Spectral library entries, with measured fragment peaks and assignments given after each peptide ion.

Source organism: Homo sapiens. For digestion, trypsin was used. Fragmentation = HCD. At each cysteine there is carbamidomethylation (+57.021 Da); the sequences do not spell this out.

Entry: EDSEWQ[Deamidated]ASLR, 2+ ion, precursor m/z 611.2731
BEGIN PEAKS
peak_mz=145.0311; ab=209
peak_mz=145.9548; ab=245
peak_mz=159.0918; ab=3206; assignment=immonium W
peak_mz=167.0547; ab=257
peak_mz=170.0598; ab=255
peak_mz=175.1187; ab=1390; assignment=y1+
peak_mz=178.9251; ab=226
peak_mz=181.0612; ab=438
peak_mz=182.3678; ab=237
peak_mz=189.0868; ab=388
peak_mz=190.7894; ab=225
peak_mz=199.0715; ab=3164
peak_mz=217.0821; ab=2649; assignment=a2+
peak_mz=218.3006; ab=265
peak_mz=219.0994; ab=620
peak_mz=227.0461; ab=315
peak_mz=227.0665; ab=2079; assignment=b2-H2O+
peak_mz=239.0947; ab=2496
peak_mz=241.0932; ab=292
peak_mz=245.0768; ab=1588; assignment=b2+
peak_mz=284.0089; ab=1370
peak_mz=285.0089; ab=1409
peak_mz=286.0088; ab=419
peak_mz=287.0060; ab=347
peak_mz=288.2036; ab=663; assignment=y2+
peak_mz=296.0860; ab=659
peak_mz=299.0615; ab=1650
peak_mz=301.0585; ab=579
peak_mz=314.0983; ab=1517; assignment=b3-H2O+
peak_mz=316.1296; ab=598; assignment=internal-EW
peak_mz=332.1071; ab=479; assignment=b3+
peak_mz=350.9806; ab=348
peak_mz=355.0703; ab=7944
peak_mz=357.0675; ab=2249
peak_mz=372.6896; ab=359; assignment=y6-NH3++
peak_mz=375.2359; ab=2979; assignment=y3+
peak_mz=418.9927; ab=524
peak_mz=425.1307; ab=1863
peak_mz=443.1435; ab=1260; assignment=b4-H2O+
peak_mz=446.2721; ab=6646; assignment=y4+
peak_mz=471.2091; ab=515
peak_mz=523.0981; ab=390
peak_mz=557.3054; ab=721; assignment=y5-H2O+
peak_mz=575.3159; ab=8384; assignment=y5+
peak_mz=593.2669; ab=445
peak_mz=629.2194; ab=679; assignment=b5-H2O+
peak_mz=761.3939; ab=10000; assignment=y6+
peak_mz=780.3683; ab=371
peak_mz=791.1259; ab=398
peak_mz=890.4357; ab=2067; assignment=y7+
peak_mz=914.9603; ab=361
peak_mz=977.4722; ab=3596; assignment=y8+
peak_mz=1092.5092; ab=1195; assignment=y9+
END PEAKS
Confidence: 99%

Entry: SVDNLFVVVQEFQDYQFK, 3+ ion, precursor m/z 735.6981
BEGIN PEAKS
peak_mz=120.0813; ab=5693; assignment=immonium F
peak_mz=125.9417; ab=729
peak_mz=147.1143; ab=879; assignment=y1+
peak_mz=159.1126; ab=10000; assignment=a2+
peak_mz=187.1082; ab=2512; assignment=b2+
peak_mz=199.1450; ab=1028; assignment=internal-VV
peak_mz=228.1339; ab=4265; assignment=internal-NL
peak_mz=230.0767; ab=2205; assignment=internal-DN
peak_mz=258.1085; ab=1680; assignment=internal-QE
peak_mz=276.1346; ab=1171; assignment=internal-FQ
peak_mz=294.1815; ab=4390; assignment=y2+
peak_mz=313.0253; ab=1620
peak_mz=327.2018; ab=1195; assignment=internal-VVQ
peak_mz=343.1611; ab=2369; assignment=internal-DNL
peak_mz=346.2144; ab=1271; assignment=internal-FVV
peak_mz=375.2000; ab=1164; assignment=internal-NLF
peak_mz=402.6893; ab=1240
peak_mz=443.9800; ab=1342
peak_mz=490.2267; ab=1788; assignment=internal-DNLF
peak_mz=511.2563; ab=2172; assignment=b5-H2O+
peak_mz=529.2632; ab=2450; assignment=b5+
peak_mz=585.3032; ab=5049; assignment=y4+
peak_mz=589.3027; ab=1460
peak_mz=608.2715; ab=1648; assignment=y9-NH3++
peak_mz=642.2991; ab=1296
peak_mz=658.3183; ab=1893; assignment=b6-H2O+
peak_mz=700.3268; ab=5928; assignment=y5+
peak_mz=757.3820; ab=1489; assignment=b7-H2O+
peak_mz=758.3798; ab=5508; assignment=b7-NH3+
peak_mz=759.3740; ab=1594
peak_mz=775.3946; ab=2234; assignment=b7+
peak_mz=828.3904; ab=2449; assignment=y6+
peak_mz=829.4133; ab=1379
peak_mz=857.4299; ab=1703
peak_mz=874.4680; ab=2347; assignment=b8+
peak_mz=975.4559; ab=7510; assignment=y7+
peak_mz=1086.0128; ab=1410
peak_mz=1104.5013; ab=7065; assignment=y8+
peak_mz=1215.5339; ab=6167; assignment=y9-NH3+
peak_mz=1232.5557; ab=2028; assignment=y9+
peak_mz=1262.1084; ab=1716
peak_mz=1554.3429; ab=1556
peak_mz=1627.6442; ab=1553
peak_mz=2075.2700; ab=1646
END PEAKS
Confidence: 99%